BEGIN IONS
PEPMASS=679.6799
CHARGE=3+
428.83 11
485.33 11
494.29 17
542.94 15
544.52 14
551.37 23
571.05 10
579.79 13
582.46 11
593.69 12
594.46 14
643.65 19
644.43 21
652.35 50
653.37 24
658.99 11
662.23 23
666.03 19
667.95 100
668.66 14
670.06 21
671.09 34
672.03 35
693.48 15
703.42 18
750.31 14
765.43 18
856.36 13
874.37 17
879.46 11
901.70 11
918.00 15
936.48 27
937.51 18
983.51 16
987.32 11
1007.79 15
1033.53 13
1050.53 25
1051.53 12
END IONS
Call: ENNKDTTALNGNITFSVAK
ID confidence: very likely, 90%
Mods: none
Elemental formula: C86H141N25O32
Protein: 33 kDa subunit of oxygen evolving system of photosystem II (KP509_13G017600, A0A8T2TH01)
Precursor neutral mass: 2036.018 Da
Annotated peaks: 485.33 is b9-H2O^2+ | 494.29 is b9^2+ | 551.37 is y5 or b10^2+ | 579.79 is b11^2+ | 582.46 is y11^2+ | 652.35 is y6 | 653.37 is y6 isotope | 668.66 is y13^2+ | 693.48 is b13^2+ | 765.43 is y7 | 856.36 is b8-H2O | 874.37 is b8 | 879.46 is y8 | 936.48 is y9 | 937.51 is y9 isotope | 1033.53 is y10-NH3 | 1050.53 is y10 | 1051.53 is y10 isotope

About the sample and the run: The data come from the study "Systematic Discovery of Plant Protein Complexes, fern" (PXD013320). Species of origin: Ceratopteris richardii. Conditions of this sample: run type: fraction series; material: frond extract; extract: native extract, size exclusion chromatography. Digestion enzyme: trypsin. The experiment used Orbitrap Fusion as its mass spectrometer. Low-resolution MS/MS; allow 0.5 m/z on fragment masses.